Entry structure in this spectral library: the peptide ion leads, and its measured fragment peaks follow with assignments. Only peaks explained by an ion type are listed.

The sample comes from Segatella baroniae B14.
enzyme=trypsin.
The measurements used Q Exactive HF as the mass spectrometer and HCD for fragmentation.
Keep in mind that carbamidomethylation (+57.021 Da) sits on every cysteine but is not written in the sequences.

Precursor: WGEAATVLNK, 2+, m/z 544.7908
Mz: 84.081; i: 17; id: Imm-K-NH3,
Mz: 86.097; i: 26; id: Imm-L/I,
Mz: 129.103; i: 30; id: y1-H2O,
Mz: 130.087; i: 13; id: y1-NH3,
Mz: 147.113; i: 22; id: y1,
Mz: 159.092; i: 100; id: Imm-W,
Mz: 244.108; i: 15; id: b2,
Mz: 261.156; i: 28; id: y2,
Mz: 374.240; i: 26; id: y3,
Mz: 473.310; i: 11; id: y4,
Mz: 536.279; i: 20; id: parent-NH3++,
Mz: 574.356; i: 16; id: y5,
Mz: 645.394; i: 18; id: y6,
Mz: 716.432; i: 20; id: y7,
Mz: 845.475; i: 10; id: y8,
Mz: 902.495; i: 25; id: y9
Match confidence: confident

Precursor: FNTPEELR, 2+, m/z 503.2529
Mz: 70.066; i: 15; id: Imm-P,
Mz: 74.061; i: 5; id: Imm-T,
Mz: 84.045; i: 18; id: Imm-E-H2O,
Mz: 86.097; i: 20; id: Imm-L/I,
Mz: 120.081; i: 100; id: Imm-F,
Mz: 175.119; i: 16; id: y1,
Mz: 216.098; i: 6; id: int NT,
Mz: 234.124; i: 8; id: a2,
Mz: 245.092; i: 17; id: b2-NH3,
Mz: 262.119; i: 48; id: b2,
Mz: 288.203; i: 24; id: y2,
Mz: 322.174; i: 32; id: y5++,
Mz: 363.166; i: 7; id: b3,
Mz: 363.692; i: 15; id: y6-H2O++,
Mz: 372.698; i: 4; id: y6++,
Mz: 417.246; i: 12; id: y3,
Mz: 420.714; i: 12; id: y7-H2O++,
Mz: 421.210; i: 6; id: y7-NH3++,
Mz: 546.287; i: 15; id: y4,
Mz: 643.341; i: 87; id: y5,
Mz: 744.389; i: 28; id: y6,
Mz: 858.433; i: 8; id: y7
Match confidence: confident

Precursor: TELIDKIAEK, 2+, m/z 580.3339
Mz: 84.081; i: 42; id: Imm-K-NH3,
Mz: 86.097; i: 32; id: Imm-L/I,
Mz: 129.102; i: 100; id: y1-H2O,
Mz: 130.087; i: 18; id: y1-NH3,
Mz: 147.113; i: 32; id: y1,
Mz: 203.103; i: 52; id: a2,
Mz: 231.098; i: 74; id: b2,
Mz: 344.182; i: 21; id: b3,
Mz: 465.288; i: 14; id: y8++,
Mz: 703.399; i: 22; id: y6,
Mz: 929.567; i: 21; id: y8
Match confidence: confident

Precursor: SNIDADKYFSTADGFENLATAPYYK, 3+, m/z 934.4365
Mz: 202.082; i: 25; id: b2,
Mz: 261.123; i: 10; id: int PY,
Mz: 310.176; i: 20; id: y2,
Mz: 424.186; i: 8; id: int PYY,
Mz: 430.195; i: 7; id: b4,
Mz: 473.238; i: 9; id: y3,
Mz: 570.293; i: 100; id: y4,
Mz: 616.255; i: 8; id: b6,
Mz: 641.333; i: 28; id: y5,
Mz: 742.377; i: 35; id: y6,
Mz: 813.415; i: 66; id: y7,
Mz: 907.413; i: 16; id: b8,
Mz: 926.506; i: 16; id: y8,
Mz: 1040.543; i: 24; id: y9,
Mz: 1054.484; i: 19; id: b9,
Mz: 1152.551; i: 8; id: y10-NH3,
Mz: 1169.583; i: 20; id: y10,
Mz: 1373.673; i: 9; id: y12,
Mz: 1428.630; i: 8; id: b13,
Mz: 1485.648; i: 9; id: b14,
Mz: 1488.706; i: 9; id: y13
Match confidence: confident

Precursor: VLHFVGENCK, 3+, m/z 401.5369
Mz: 84.045; i: 18; id: Imm-E-H2O,
Mz: 84.081; i: 40; id: Imm-K-NH3,
Mz: 86.097; i: 77; id: Imm-L/I,
Mz: 102.055; i: 22; id: Imm-E,
Mz: 110.072; i: 84; id: Imm-H,
Mz: 120.081; i: 88; id: Imm-F,
Mz: 129.102; i: 49; id: y1-H2O,
Mz: 130.086; i: 18; id: y1-NH3,
Mz: 147.113; i: 28; id: y1,
Mz: 185.165; i: 17; id: a2,
Mz: 187.071; i: 10; id: int GE,
Mz: 223.156; i: 21; id: int LH-CO,
Mz: 251.150; i: 95; id: int LH,
Mz: 275.080; i: 13; id: int NC,
Mz: 285.134; i: 25; id: y7+++,
Mz: 307.143; i: 49; id: y2,
Mz: 350.218; i: 88; id: b3,
Mz: 398.219; i: 41; id: int LHF,
Mz: 404.161; i: 19; id: y3-NH3,
Mz: 421.186; i: 50; id: y3,
Mz: 469.291; i: 29; id: a4,
Mz: 495.726; i: 38; id: y8++,
Mz: 497.289; i: 23; id: b4,
Mz: 532.216; i: 12; id: y4-H2O,
Mz: 550.227; i: 12; id: y4,
Mz: 552.273; i: 15; id: y9++,
Mz: 589.237; i: 12; id: y5-H2O,
Mz: 590.221; i: 11; id: y5-NH3,
Mz: 607.251; i: 100; id: y5,
Mz: 706.318; i: 33; id: y6,
Mz: 853.387; i: 64; id: y7
Match confidence: confident

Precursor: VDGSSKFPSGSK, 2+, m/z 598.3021
Mz: 84.081; i: 36; id: Imm-K-NH3,
Mz: 129.102; i: 48; id: y1-H2O,
Mz: 130.086; i: 15; id: y1-NH3,
Mz: 147.113; i: 28; id: y1,
Mz: 187.108; i: 34; id: a2,
Mz: 215.103; i: 31; id: b2,
Mz: 216.135; i: 24; id: y2-H2O,
Mz: 234.144; i: 8; id: y2,
Mz: 272.124; i: 16; id: b3,
Mz: 291.166; i: 12; id: y3,
Mz: 378.197; i: 10; id: y4,
Mz: 419.226; i: 7; id: y8++,
Mz: 457.243; i: 8; id: y5-H2O,
Mz: 462.742; i: 8; id: y9++,
Mz: 475.252; i: 81; id: y5,
Mz: 482.249; i: 30; id: y10-H2O++,
Mz: 491.254; i: 94; id: y10++,
Mz: 539.761; i: 21; id: y11-H2O++,
Mz: 548.768; i: 100; id: y11++,
Mz: 589.295; i: 34; id: parent-H2O++,
Mz: 604.301; i: 13; id: y6-H2O,
Mz: 622.322; i: 62; id: y6,
Mz: 703.339; i: 9; id: b7-H2O,
Mz: 721.348; i: 14; id: b7,
Mz: 750.416; i: 26; id: y7,
Mz: 837.449; i: 38; id: y8,
Mz: 924.477; i: 13; id: y9,
Mz: 981.503; i: 50; id: y10,
Mz: 1096.518; i: 35; id: y11
Match confidence: confident